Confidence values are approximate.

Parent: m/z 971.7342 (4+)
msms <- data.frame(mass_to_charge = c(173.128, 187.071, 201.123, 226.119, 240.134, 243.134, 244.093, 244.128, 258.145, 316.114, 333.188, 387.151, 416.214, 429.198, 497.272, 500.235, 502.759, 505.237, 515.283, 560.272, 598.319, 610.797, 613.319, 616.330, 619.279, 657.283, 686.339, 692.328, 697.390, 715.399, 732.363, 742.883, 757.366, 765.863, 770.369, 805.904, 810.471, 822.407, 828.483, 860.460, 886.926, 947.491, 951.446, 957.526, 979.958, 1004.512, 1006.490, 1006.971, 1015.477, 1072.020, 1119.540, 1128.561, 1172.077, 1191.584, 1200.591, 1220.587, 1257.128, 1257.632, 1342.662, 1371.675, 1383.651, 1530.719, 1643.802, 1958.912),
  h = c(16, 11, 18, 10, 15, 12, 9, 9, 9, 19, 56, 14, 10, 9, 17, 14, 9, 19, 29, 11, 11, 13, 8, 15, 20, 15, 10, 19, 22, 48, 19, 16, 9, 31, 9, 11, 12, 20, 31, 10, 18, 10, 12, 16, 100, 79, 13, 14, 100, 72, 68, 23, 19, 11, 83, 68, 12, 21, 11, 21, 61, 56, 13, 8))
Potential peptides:
1. DKATVTVIEDQGNLGSLLAGEEIFYTN(+0.98)GSKLNGDTGR [0.99]
Modified residues: deamidation on N27
Theoretical neutral mass: 3882.9123 Da
Share of listed intensity explained: 89%
Taxon: Campylobacter jejuni
Marked peaks:
- TV-CO internal, 173.13
- GE internal, 187.07
- TV internal, 201.12
- b2-H2O, 226.12
- IE internal, 243.13
- DQ internal, 244.09
- b2, 244.13
- b5++, 258.15
- GEE internal, 316.11
- y3, 333.19
- AGEE internal, 387.15
- b4, 416.21
- GEEI internal, 429.20
- b5-H2O, 497.27
- y10++, 502.76
- y5, 505.24
- b5, 515.28
- y11++, 560.27
- b6-H2O, 598.32
- y12++, 610.80
- b6, 616.33
- y6, 619.28
- b13++, 686.34
- y13++, 692.33
- b7-H2O, 697.39
- b7, 715.40
- y7, 732.36
- b14++, 742.88
- y14++, 765.86
- b16-H2O++, 805.90
- b8-H2O, 810.47
- y15++, 822.41
- b8, 828.48
- y8, 860.46
- y16++, 886.93
- y9, 947.49
- y17++, 951.45
- b9, 957.53
- y18++, 979.96
- y10, 1004.51
- y19-NH3++, 1006.97
- y19++, 1015.48
- y20++, 1072.02
- y11, 1119.54
- y21++, 1128.56
- y22++, 1172.08
- y23-H2O++, 1191.58
- y12, 1220.59
- y24++, 1257.13
- b12, 1257.63
- y26++, 1342.66
- b13, 1371.68
- y13, 1383.65
- y14, 1530.72
- y15, 1643.80
- y18, 1958.91

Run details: Sample species: Campylobacter jejuni. Conditions of this sample: material: bacterial colonies isolated from retail chicken meat; medium: selective agar, microaerobic, 37 °C; extract: whole-cell lysate, in-gel trypsin digest. The digesting enzyme was trypsin. The mass spectrometer was Orbitrap Exploris 240.